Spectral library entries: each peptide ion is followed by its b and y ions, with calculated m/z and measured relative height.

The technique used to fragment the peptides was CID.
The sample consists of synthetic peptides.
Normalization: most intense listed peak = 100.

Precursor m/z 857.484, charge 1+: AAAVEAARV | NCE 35
274.187	2	y2
313.187	6	b4
345.224	4	y3
416.262	64	y4
442.230	17	b5
513.267	28	b6
545.304	7	y5
584.304	20	b7
644.373	7	y6
715.410	17	y7
740.405	100	b8
786.447	6	y8

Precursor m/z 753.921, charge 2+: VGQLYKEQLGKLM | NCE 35
263.142	5	y2
285.156	8	b3
391.237	3	y3
398.240	5	b4
448.259	8	y4
473.753	2	b8++
558.806	1	b10++
561.303	11	b5
611.847	2	y10++
622.854	18	b11++
675.876	3	y11++
679.396	100	b12++
689.398	8	b6
704.387	12	y12++
818.441	10	b7
946.539	23	y8
1059.583	27	b9
1109.602	15	y9
1116.605	20	b10
1222.686	7	y10
1244.700	7	b11

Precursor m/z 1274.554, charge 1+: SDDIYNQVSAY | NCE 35
431.177	2	b4
567.277	4	y5
594.241	4	b5
681.320	8	y6
708.284	3	b6
836.342	20	b7
844.384	7	y7
935.411	83	b8
957.468	1	y8
1022.443	26	b9
1093.480	100	b10

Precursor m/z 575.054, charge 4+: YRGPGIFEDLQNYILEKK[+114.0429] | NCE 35
248.825	1	y5+++
261.156	1	y1
303.180	2	y6+++
316.192	5	y4++
320.172	1	b2
322.679	17	b6++
372.734	6	y5++
383.880	4	y8+++
389.251	6	y2
396.214	20	b7++
421.575	1	y9+++
454.266	3	y6++
460.735	21	b8++
502.931	5	y11+++
511.287	7	y7++
518.293	31	y3
531.267	9	b5
551.954	100	y12+++
589.649	1	y13+++
631.377	54	y4
631.859	31	y9++
638.820	7	b11++
644.352	46	b6
660.014	1	y16+++
679.686	2	b17+++
689.372	31	y10++
695.841	24	b12++
712.048	1	y17+++
744.461	24	y5
753.894	42	y11++
777.373	41	b13++
791.420	6	b7
827.428	66	y12++
833.915	15	b14++
890.457	1	b15++
907.525	1	y6
912.481	2	y14++
954.978	2	b16++

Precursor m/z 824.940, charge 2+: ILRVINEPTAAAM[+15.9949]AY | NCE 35
383.277	10	b3
400.154	14	y3
471.191	16	y4
482.345	7	b4
542.228	13	y5
554.330	2	b10++
589.848	5	b11++
595.429	33	b5
613.265	16	y6
625.367	12	b12++
698.884	61	b13++
709.472	26	b6
711.856	11	y13++
714.313	2	y7
734.403	57	b14++
768.398	8	y14++
811.365	35	y8
838.515	100	b7
935.567	4	b8
940.408	15	y9
1036.615	25	b9
1054.451	23	y10
1107.652	53	b10
1167.535	7	y11
1178.689	64	b11
1249.726	42	b12
1266.604	12	y12
1396.762	3	b13
1422.705	2	y13

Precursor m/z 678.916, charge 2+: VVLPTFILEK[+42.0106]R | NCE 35
199.144	6	b2
312.228	14	b3
345.224	5	y2
474.267	12	y3
510.329	2	b5
523.306	97	y8++
579.848	87	y9++
587.351	14	y4
629.382	2	y10++
657.397	9	b6
700.435	11	y5
770.481	9	b7
847.504	5	y6
883.565	8	b8
948.551	3	y7
1012.608	3	b9
1045.604	100	y8
1158.688	18	y9
1182.713	3	b10

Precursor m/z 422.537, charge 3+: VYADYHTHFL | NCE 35
263.139	11	b2
279.170	2	y2
409.203	19	y6++
416.229	2	y3
449.203	6	b4
466.717	2	y7++
494.220	3	b8++
502.235	100	y8++
517.277	1	y4
567.754	4	b9++
583.767	36	y9++

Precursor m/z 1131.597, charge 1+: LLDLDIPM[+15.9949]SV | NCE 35
342.202	2	b3
449.206	100	y4
455.286	2	b4
562.291	6	y5
570.313	9	b5
677.317	1	y6
683.397	22	b6
790.401	1	y7
905.428	2	y8
927.486	3	b8
1014.518	10	b9

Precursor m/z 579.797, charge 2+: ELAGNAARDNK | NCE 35
243.134	19	b2
261.156	54	y2
314.171	6	b3
371.193	4	b4
376.183	4	y3
394.704	4	y7++
423.215	21	y8++
449.723	6	b9++
458.733	65	y9++
485.235	2	b5
506.744	8	b10++
515.275	67	y10++
532.284	12	y4
556.273	12	b6
603.321	25	y5
627.310	4	b7
674.358	21	y6
783.411	12	b8
788.401	15	y7
845.422	35	y8
898.438	100	b9
916.460	35	y9
1012.481	33	b10
1029.544	4	y10

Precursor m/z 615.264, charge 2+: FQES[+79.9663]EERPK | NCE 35
244.166	50	y2
276.134	100	b2
329.680	1	y5++
400.267	61	y3
405.177	31	b3
413.179	1	y6++
477.700	3	y7++
493.684	4	b7++
529.309	43	y4
541.729	4	y8++
542.211	3	b8++
572.175	7	b4
658.352	25	y5
701.218	5	b5
825.350	32	y6
830.260	15	b6
954.393	35	y7
986.362	86	b7
1082.451	2	y8
1083.414	2	b8